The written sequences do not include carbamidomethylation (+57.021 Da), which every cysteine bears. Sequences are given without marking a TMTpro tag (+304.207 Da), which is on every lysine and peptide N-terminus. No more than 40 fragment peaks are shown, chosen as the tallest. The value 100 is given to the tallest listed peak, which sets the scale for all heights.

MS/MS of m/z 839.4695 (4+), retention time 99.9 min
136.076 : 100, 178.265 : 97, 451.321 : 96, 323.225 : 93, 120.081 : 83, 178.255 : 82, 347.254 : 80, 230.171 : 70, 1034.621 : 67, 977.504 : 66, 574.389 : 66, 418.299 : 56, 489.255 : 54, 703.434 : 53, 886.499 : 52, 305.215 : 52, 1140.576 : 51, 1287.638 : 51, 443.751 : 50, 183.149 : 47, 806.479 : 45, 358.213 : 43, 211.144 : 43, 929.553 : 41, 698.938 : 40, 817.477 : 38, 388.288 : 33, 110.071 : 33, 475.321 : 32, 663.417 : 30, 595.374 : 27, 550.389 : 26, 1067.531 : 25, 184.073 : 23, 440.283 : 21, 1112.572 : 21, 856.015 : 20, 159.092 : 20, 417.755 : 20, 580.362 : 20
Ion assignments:
| m/z | ion |
|---|---|
| 451.321 | y1 +K |
| 580.362 | y2 +E |
| 663.417 | y6^2 |
| 698.938 | y7^2 +A |
| 806.479 | y9^2 +SQ |
| 856.015 | y10^2 +V |
| 929.553 | y11^2 +F |
| 1034.621 | y13^2 +PI |
| 418.299 | b1 +L |
| 475.321 | b2 +G |
| 574.389 | b3 +V |
| 703.434 | b4 +E |
| 817.477 | b5 +N |
| 977.504 | b6 +C |
| 1140.576 | b7 +Y |
| 1287.638 | b8 +F |
| 1112.572 | a7 |
| 183.149 | internal PI-28 |
| 211.144 | internal PI |
| 358.213 | internal FPI |
| 120.081 | imm. F |
| 136.076 | imm. Y |
| 305.215 | intact tag |
Best candidate: LGVENCYFPIFVSQAALEKEK (confidence 99%)
PTMs: only the fixed ones
Molecular formula: C136[13C]21H247N29[15N]6O42S
Theoretical neutral mass: 3353.8515 Da
Precursor mass error: -0.8 ppm
Share of listed intensity explained: 59%
Bond coverage: 15 of 20
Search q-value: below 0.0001
Taxon: Mus musculus

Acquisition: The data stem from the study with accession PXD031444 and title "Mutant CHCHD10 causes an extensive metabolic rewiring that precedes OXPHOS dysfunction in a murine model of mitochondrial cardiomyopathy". Species of origin: Mus musculus. The sample: material: heart. Proteins were subjected to digestion with trypsin. These are HCD spectra acquired on Orbitrap Fusion Lumos.